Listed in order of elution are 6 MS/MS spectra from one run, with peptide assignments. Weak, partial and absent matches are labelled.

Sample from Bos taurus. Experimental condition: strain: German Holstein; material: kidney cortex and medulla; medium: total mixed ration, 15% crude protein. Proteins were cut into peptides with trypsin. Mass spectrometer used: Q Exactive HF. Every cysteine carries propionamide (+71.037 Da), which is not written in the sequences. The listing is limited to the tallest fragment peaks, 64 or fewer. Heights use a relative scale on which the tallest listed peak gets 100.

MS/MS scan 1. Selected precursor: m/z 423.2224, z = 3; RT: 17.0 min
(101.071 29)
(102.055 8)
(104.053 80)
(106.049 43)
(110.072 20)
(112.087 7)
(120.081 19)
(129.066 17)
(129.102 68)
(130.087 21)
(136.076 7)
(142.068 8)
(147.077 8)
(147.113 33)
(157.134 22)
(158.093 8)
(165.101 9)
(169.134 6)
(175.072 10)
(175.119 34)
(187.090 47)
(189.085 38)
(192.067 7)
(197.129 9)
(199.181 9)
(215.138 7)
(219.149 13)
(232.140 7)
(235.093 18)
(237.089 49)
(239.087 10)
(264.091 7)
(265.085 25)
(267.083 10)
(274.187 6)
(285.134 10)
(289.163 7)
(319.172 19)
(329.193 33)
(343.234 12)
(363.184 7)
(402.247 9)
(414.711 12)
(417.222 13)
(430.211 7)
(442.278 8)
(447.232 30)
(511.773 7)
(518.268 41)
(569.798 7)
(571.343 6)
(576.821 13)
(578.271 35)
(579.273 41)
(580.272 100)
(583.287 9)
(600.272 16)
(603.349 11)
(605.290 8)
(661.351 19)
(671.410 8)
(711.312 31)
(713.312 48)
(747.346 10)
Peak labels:
b2 189.085
y1 175.119
imm. Q 101.071
imm. H 110.072
precursor-NH3+++ 417.222
y4 402.247
y1-NH3 158.093
imm. R-NH3 112.087
y2 274.187
What it could be:
  TSQHLGSGPAGVR with an M+1 precursor, 30%
  GASAHAQTTLPGR with an M+1 precursor, 5%
More than one peptide fits the precursor and some of the fragments.

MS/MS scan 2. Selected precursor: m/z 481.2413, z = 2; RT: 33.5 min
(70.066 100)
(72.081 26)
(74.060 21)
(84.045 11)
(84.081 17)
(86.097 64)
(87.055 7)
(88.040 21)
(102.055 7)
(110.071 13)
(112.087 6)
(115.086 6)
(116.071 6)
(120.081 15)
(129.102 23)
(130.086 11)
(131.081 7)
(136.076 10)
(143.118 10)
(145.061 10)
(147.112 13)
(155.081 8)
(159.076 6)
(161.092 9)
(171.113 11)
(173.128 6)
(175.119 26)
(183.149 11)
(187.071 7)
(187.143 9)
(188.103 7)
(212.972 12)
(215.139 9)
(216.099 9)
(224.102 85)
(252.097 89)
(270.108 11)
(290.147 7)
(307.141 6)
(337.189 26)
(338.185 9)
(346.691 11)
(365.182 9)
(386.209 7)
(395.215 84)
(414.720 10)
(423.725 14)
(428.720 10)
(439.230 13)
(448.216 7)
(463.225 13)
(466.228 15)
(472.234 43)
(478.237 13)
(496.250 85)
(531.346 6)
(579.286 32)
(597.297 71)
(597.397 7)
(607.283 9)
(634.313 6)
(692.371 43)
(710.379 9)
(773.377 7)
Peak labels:
imm. P 70.066
b3-H2O 252.097
y4 496.250
y7++ 395.215
imm. L/I 86.097
y6 692.371
precursor-H2O++ 472.234
y5 579.286
y1 175.119
a1 88.040
imm. T 74.060
b5 466.228
y8++ 423.725
y4-H2O 478.237
y3 439.230
b3 270.108
y6++ 346.691
imm. Y 136.076
a2 145.061
y8-H2O++ 414.720
b4-H2O 365.182
y2 338.185
internal GP 155.081
b5-H2O 448.216
internal GT-CO 131.081
y7-H2O++ 386.209
y5++ 290.147
internal GT 159.076
imm. R-NH3 112.087
What it could be:
  DGPLT[-18.0106]GTYR, 85%
Bonds covered: 8 of 8
From protein: Carbonic anhydrase 2 (CA2, P00921)

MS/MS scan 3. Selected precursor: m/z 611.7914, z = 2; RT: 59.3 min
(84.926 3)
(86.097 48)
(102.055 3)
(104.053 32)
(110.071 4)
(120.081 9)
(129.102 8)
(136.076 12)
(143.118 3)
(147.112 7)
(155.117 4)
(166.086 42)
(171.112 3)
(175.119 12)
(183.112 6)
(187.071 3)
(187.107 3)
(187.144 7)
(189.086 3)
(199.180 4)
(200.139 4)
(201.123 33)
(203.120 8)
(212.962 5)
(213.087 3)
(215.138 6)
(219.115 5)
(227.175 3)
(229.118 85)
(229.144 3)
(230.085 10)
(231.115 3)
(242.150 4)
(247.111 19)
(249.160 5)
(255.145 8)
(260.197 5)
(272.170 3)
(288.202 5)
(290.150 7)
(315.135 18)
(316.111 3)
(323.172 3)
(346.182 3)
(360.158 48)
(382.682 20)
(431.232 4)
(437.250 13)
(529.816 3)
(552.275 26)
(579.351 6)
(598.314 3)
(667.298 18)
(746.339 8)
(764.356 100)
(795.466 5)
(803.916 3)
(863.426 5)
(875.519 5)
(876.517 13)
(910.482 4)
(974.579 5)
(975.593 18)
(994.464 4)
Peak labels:
y6 764.356
b2 229.118
imm. L/I 86.097
b3 360.158
a2 201.123
imm. M 104.053
y4 552.275
y6++ 382.682
y5 667.298
y3 437.250
y1 175.119
imm. Y 136.076
y6-H2O 746.339
internal MV-CO 203.120
y7 863.426
y8 994.464
internal MV 231.115
internal PN[+0.9840] 213.087
What it could be:
  DLMVPN[+0.9840]DVYR, 99%
Bonds covered: 7 of 9
From protein: Aminopeptidase (ANPEP, F1MN84)

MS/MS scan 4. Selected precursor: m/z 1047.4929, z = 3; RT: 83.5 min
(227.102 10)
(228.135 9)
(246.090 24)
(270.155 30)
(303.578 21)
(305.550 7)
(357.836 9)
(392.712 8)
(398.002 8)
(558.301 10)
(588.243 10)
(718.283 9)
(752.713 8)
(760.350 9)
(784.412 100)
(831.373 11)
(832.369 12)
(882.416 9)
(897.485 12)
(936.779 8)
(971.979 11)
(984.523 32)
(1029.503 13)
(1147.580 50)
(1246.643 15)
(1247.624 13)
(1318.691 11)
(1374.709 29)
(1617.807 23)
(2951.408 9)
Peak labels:
y6 784.412
y9 1147.580
y8 984.523
y12 1374.709
b2 246.090
y14 1617.807
y10 1246.643
y18++ 1029.503
y7 897.485
b7-NH3 isotope 832.369
b7-NH3 831.373
y17++ 971.979
internal PE 227.102
b5 588.243
y4 558.301
b6-NH3 718.283
internal NL 228.135
y6++ 392.712
What it could be:
  MNLNDFISM[+15.9949]DPEVGWGAVYSLPEFVHR with an M+1 precursor, 90%
Bonds covered: 12 of 26
From protein: Protein N-terminal glutamine amidohydrolase (NTAQ1, Q3T0D3)

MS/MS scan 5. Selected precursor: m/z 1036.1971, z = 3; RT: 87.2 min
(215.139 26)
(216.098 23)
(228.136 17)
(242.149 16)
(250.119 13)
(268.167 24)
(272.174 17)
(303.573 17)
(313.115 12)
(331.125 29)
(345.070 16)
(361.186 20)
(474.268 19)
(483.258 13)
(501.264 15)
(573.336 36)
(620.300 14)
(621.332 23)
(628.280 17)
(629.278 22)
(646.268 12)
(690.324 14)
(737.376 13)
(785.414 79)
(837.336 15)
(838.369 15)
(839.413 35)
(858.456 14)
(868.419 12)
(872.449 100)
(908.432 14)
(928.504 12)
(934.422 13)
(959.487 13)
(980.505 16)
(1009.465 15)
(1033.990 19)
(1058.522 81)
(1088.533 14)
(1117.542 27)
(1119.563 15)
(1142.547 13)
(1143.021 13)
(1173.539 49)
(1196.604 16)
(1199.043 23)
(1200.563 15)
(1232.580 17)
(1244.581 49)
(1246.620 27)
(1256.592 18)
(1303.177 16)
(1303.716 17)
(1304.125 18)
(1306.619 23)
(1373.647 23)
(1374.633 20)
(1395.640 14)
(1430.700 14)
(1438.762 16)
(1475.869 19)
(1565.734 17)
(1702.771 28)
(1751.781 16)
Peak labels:
y8 872.449
y9 1058.522
y7 785.414
y10 1173.539
y11 1244.581
y5 573.336
y22++ 1246.620
b2 215.139
b3-H2O 268.167
internal SQ 216.098
y12 1373.647
y3 361.186
b14 1475.869
y4 474.268
internal QL 242.149
y23++ 1303.177
b5 501.264
b16-NH3++ 858.456
b5-H2O 483.258
b9 928.504
What it could be:
  LTASQLTNVILHLAQEEADWSPDVLADR with an M+1 precursor, 85%
Bonds covered: 14 of 27
From protein: Mitochondrial elongation factor 1 (MIEF1, E1BIT2)

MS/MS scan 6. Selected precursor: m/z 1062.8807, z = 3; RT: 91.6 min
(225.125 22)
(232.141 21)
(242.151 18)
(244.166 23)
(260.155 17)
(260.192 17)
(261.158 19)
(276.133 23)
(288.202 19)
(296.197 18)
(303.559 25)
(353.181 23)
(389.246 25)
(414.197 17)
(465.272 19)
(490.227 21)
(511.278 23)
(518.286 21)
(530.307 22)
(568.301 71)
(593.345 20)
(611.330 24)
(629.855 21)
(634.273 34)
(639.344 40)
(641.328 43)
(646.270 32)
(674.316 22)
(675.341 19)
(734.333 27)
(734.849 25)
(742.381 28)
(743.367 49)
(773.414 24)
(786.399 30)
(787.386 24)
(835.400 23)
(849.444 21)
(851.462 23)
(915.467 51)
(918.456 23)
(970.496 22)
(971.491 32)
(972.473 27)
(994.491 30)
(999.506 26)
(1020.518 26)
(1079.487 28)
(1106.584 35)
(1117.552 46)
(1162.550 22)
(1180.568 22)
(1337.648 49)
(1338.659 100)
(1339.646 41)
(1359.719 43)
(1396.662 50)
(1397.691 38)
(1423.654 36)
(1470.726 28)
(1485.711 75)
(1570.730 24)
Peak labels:
y12 1423.654
y8 994.491
y3 389.246
y13 1570.730
b3-H2O 353.181
y10-H2O 1162.550
b2-H2O 225.125
y10 1180.568
y4 518.286
y2 260.192
What it could be:
  ELQVSLFQTLVLLMFNEGEEFSLEEIK with an M+1 precursor, 90%
Bonds covered: 7 of 26
From protein: Cullin-4B (CUL4B, A0AAA9T9F6)